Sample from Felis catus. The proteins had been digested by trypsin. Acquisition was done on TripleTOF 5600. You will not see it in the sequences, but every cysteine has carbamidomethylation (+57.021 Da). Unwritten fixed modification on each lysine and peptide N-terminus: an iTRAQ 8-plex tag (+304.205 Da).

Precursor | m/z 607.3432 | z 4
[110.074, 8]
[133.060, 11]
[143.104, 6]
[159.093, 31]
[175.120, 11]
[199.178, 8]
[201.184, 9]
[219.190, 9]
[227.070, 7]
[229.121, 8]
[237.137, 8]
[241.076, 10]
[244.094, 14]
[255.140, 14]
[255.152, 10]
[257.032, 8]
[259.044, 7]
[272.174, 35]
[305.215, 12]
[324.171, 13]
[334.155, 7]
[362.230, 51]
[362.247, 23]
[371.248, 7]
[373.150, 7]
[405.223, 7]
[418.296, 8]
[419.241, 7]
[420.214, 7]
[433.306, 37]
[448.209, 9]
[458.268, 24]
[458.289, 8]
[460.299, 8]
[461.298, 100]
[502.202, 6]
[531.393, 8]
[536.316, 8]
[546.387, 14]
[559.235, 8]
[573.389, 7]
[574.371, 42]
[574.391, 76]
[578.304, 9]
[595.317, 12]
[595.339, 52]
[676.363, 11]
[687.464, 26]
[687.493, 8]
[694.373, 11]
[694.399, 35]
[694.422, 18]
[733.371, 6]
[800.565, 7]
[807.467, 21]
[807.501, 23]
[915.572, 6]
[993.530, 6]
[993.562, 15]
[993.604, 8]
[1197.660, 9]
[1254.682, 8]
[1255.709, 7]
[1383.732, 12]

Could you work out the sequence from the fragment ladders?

Converting the precursor at m/z 607.3432 (4+) to neutral mass gives 2425.344 Da.

y-ion series, C-terminus onward, starting at 19.018 (water plus a proton):
y1 175.120: +156.102 = R
y2 272.174: +97.054 = P
y3 371.248: +99.074 = V
y4 458.268: +87.020 = S
y5 595.339: +137.071 = H
y6 694.399: +99.060 = V
y7 807.501: +113.102 = L/I
y8 993.562: +186.061 = W
y10 1197.660: +204.098 = possibly F + G
y11 1254.682: +57.022 = G
y12 1383.732: +129.050 = E
What is left from the last y ion to MH+: 1042.62 = a gap that this step does not resolve

b ladder as read from the N-terminus, with a proton (1.007) as the base:
b1 362.230: +361.223 = G with the terminal +304.21
b2 461.298: +99.068 = V
b3 574.391: +113.093 = L/I
b4 687.464: +113.073 = L/I
b5 800.565: +113.101 = L/I
b6 915.572: +115.007 = D

Joining the ladders at b 915.572 and y 1383.732: 128.05 = Q

What the steps support is GVLLLDQEG<204.098>WLVHSVPR; they leave the rest open. Each L may be isoleucine.

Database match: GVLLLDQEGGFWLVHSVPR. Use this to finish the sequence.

204.098 = GF (calculated 204.090)
Its calculated mass is 2425.342 Da, and the precursor gives 2425.344.

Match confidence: high
Assigned peaks: b2 at 461.298; b3 at 574.391; y5 at 595.339; b1 at 362.230; a2 at 433.306; y6 at 694.399; y2 at 272.174; immonium W at 159.093; b4 at 687.464; y4 at 458.268; y7 at 807.501; y8 at 993.562; a3 at 546.387; int(DQ) at 244.094; int(VHS) at 324.171; tag ion at 305.215; y12 at 1383.732; y1 at 175.120; y5-NH3 at 578.304; y10 at 1197.660; y11 at 1254.682; int(VH) at 237.137; immonium H at 110.074; int(LD) at 229.121; y3 at 371.248; b5 at 800.565; int(FW) at 334.155; b6 at 915.572